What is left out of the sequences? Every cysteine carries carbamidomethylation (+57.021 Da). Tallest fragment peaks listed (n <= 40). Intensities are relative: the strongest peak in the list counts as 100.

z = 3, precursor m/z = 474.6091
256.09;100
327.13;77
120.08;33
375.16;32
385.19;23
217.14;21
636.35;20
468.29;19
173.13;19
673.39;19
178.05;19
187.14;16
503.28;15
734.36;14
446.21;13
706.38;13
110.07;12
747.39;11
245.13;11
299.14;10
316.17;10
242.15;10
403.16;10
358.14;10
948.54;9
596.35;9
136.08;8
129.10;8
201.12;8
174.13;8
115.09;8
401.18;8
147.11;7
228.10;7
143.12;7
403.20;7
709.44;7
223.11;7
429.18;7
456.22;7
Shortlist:
1. SLVHAGALGIEQVK: 85%
2. anything else: 15%
Mods: none | Elemental formula: C63H108N18O19 | Mass error: +1.2 ppm | Measured neutral mass: 1420.805 Da | Termini: one end was not made by the enzyme | Stretches of unproven order: S1-L2, V3-A7, G9-I10, E11-V13
Fragment assignments: 147.11 = y1; 503.28 = y4; 673.39 = y6; 201.12 = b2; 636.35 = b7; 129.10 = y1-H2O; 173.13 = a2; 110.07 = immonium H

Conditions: The biological source of the sample is Homo sapiens. Sample details: material: cell lysate immunoprecipitate; genotype: USP20-Flag overexpression; treatment: anti-Flag (USP20-Flag) pull-down. Enzyme used for proteolysis: trypsin. Analysis was carried out on Orbitrap Exploris 480. The peak lists were processed by MaxQuant, which moves fragments of known charge to their 1+ m/z.